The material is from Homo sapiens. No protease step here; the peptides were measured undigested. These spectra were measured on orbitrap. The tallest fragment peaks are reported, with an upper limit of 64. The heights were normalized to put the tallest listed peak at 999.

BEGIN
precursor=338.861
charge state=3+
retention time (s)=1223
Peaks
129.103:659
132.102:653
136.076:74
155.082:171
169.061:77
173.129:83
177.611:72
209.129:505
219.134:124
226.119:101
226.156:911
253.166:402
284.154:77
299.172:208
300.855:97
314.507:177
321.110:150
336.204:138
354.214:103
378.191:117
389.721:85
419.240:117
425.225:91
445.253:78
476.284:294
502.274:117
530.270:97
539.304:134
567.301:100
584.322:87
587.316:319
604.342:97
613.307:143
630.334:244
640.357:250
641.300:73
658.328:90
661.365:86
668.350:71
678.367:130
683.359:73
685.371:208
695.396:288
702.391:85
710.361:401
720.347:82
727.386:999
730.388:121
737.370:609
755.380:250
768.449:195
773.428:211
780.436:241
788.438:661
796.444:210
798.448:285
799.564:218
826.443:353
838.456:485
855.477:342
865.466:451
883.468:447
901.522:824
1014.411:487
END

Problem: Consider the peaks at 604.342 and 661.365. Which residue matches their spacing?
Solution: Gap 57.023: glycine (G), residue mass 57.021.

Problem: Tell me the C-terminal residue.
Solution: It is leucine or isoleucine (L/I).

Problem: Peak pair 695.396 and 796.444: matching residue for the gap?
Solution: Gap 101.048: threonine (T), residue mass 101.048.

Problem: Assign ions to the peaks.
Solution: y1 = 132.102 | y2 = 219.134 | y4 = 476.284 | y5 = 604.342 | y6 = 661.365 | b2 = 226.156 | b3 = 354.214 | b3++ = 177.611 | b6 = 695.396 | b7 = 796.444 | y5-NH3 = 587.316 | b2-NH3 = 209.129 | b3-H2O = 336.204 | b6-NH3 = 678.367 | b7-H2O++ = 389.721 | b8-H2O = 865.466 | a7 = 768.449 | internal PQGQR = 567.301 | internal PQGQRT = 668.350

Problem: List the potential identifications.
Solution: KPQGQRTSL
P(correct): 99%
Alternative assignments: nothing close

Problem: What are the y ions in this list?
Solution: y1, y2, y4, y5 and y6.

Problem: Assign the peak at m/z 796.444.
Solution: At m/z 796.444: b7, corresponding to the first 7 residues (KPQGQRT), charge 1+.

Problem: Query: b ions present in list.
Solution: b2, b3, b6 and b7.